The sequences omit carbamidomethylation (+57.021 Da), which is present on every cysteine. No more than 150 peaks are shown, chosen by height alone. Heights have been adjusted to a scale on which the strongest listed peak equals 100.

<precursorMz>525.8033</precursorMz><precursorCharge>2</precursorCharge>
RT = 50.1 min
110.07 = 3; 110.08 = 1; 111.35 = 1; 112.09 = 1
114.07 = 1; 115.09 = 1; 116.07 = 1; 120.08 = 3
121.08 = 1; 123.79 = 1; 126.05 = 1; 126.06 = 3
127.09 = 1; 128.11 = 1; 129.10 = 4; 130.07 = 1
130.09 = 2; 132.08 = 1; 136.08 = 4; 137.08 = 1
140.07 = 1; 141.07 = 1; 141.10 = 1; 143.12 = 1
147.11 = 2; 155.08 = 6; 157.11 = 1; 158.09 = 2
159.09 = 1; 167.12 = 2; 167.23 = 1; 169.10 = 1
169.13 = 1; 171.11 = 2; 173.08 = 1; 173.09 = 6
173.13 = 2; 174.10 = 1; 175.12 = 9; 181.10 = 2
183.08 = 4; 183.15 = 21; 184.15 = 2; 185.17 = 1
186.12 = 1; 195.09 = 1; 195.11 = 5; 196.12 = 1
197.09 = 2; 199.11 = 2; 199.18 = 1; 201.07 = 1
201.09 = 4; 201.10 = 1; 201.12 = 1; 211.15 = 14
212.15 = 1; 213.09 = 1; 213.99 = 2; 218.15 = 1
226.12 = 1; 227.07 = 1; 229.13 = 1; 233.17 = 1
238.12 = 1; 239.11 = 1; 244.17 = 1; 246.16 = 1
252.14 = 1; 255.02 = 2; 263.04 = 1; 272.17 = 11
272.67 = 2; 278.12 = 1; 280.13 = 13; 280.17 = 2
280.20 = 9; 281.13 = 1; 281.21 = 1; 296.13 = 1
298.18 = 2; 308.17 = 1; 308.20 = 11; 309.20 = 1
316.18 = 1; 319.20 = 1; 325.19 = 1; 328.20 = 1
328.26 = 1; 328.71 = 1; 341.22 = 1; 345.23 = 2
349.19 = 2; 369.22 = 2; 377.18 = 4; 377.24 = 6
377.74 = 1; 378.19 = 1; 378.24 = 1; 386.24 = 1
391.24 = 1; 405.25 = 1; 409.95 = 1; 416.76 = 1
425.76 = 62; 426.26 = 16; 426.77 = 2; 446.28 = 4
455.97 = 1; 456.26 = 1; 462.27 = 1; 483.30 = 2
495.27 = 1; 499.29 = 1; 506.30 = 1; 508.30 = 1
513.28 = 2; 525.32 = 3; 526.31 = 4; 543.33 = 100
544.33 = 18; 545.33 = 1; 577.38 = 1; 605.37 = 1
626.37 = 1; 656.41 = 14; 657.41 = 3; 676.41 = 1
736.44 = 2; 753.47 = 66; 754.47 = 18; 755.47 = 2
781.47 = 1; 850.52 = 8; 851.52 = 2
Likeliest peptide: EAPPLPTVAR
Certainty: 0.99
Modified residues: none
Calculated monoisotopic mass: 1049.5869 Da
Explained intensity: 85%
Taxon: Homo sapiens
Precursor neutral mass: 1049.592 Da
Order not shown by the fragments: E1-A2
Peak labels: 112.09 Imm-R-NH3, 141.10 int AP-CO, 143.12 int VA-CO, 157.11 y1-H2O, 158.09 y1-NH3, 167.12 int PP-CO, 169.10 int AP, 171.11 int VA, 173.09 a2, 173.13 int TV-CO, 174.10 a2 isotope, 175.12 y1, 181.10 int PT-H2O, 183.08 b2-H2O, 183.15 int PL-CO, 184.15 int PL-CO isotope, 195.11 int PP, 196.12 int PP isotope, 199.11 int PT, 201.09 b2, 201.12 int TV, 211.15 int PL, 212.15 int PL isotope, 229.13 y2-NH3, 246.16 y2, 272.17 y5^2, 272.67 y5^2 isotope, 280.13 b3-H2O, 280.17 int PTV-H2O, 281.13 b3-H2O isotope, 298.18 int PTV, 308.20 int PPL, 309.20 int PPL isotope, 328.20 y3-NH3, 328.71 y6^2, 345.23 y3, 369.22 int PTVA, 377.18 b4-H2O, 377.24 y7^2, 377.74 y7^2 isotope, 378.19 b4-H2O isotope, 378.24 y7^2 2nd isotope, 405.25 int PPLP, 416.76 y8-H2O^2, 425.76 y8^2, 426.26 y8^2 isotope, 426.77 y8^2 2nd isotope, 446.28 y4, 506.30 int PPLPT, 543.33 y5, 544.33 y5 isotope, 545.33 y5 2nd isotope, 605.37 int PPLPTV, 656.41 y6, 657.41 y6 isotope, 736.44 y7-NH3, 753.47 y7, 754.47 y7 isotope, 755.47 y7 2nd isotope, 850.52 y8, 851.52 y8 isotope

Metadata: The sample is from Homo sapiens. Digestion of the proteins employed trypsin. Fragmentation mode: HCD.